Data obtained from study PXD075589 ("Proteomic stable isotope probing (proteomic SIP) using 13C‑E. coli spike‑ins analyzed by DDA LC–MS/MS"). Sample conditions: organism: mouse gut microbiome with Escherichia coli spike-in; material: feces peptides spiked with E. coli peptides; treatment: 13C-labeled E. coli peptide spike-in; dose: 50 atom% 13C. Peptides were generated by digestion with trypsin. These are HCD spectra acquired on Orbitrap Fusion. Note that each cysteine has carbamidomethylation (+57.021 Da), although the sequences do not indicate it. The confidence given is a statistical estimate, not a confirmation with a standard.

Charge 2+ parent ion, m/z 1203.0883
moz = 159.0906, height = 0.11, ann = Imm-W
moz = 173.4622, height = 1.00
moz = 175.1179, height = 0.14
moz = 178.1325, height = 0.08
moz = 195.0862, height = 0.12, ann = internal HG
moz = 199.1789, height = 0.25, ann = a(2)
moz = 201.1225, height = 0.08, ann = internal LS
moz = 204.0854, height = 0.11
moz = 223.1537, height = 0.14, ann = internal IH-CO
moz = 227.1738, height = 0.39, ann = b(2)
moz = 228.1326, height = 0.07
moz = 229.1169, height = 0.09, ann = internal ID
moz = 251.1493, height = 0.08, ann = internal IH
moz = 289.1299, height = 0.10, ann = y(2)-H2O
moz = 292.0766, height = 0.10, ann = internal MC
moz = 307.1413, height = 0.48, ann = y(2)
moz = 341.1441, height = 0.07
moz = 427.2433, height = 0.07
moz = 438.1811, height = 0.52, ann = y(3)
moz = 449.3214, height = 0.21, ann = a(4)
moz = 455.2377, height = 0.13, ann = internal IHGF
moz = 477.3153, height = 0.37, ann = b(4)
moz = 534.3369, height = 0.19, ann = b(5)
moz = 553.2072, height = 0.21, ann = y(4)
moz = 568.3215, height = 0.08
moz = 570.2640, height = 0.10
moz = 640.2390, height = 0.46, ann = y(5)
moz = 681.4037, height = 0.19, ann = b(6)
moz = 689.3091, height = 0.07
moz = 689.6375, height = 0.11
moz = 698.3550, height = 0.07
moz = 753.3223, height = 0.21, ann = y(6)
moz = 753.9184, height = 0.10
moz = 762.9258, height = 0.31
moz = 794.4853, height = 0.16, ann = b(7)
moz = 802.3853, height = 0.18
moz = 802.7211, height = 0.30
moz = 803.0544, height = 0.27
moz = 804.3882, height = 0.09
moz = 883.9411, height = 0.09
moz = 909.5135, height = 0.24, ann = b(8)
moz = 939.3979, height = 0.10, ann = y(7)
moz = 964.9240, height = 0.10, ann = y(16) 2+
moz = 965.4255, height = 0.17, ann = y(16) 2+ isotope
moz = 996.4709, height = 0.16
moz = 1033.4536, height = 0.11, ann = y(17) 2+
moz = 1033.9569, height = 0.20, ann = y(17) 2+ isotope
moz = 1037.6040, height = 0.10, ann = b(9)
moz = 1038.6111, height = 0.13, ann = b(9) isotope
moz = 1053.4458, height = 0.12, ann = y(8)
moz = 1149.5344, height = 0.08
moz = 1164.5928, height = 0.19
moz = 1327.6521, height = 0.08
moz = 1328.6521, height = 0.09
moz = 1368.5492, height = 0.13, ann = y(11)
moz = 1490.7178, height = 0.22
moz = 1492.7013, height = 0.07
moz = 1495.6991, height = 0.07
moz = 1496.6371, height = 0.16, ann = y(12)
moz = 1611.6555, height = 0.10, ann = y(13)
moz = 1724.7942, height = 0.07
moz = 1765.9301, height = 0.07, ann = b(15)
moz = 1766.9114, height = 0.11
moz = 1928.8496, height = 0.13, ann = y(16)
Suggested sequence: IIIHGFIDKGEENWLSDMCK (99%)
Molecular formula: C107H165N27O32S2; Error: +2.7 ppm; Backbone bonds with an ion: 15 of 19; Observed mass: 2404.162 Da; Order not fixed by the main ion series: G10-E12, C19-K20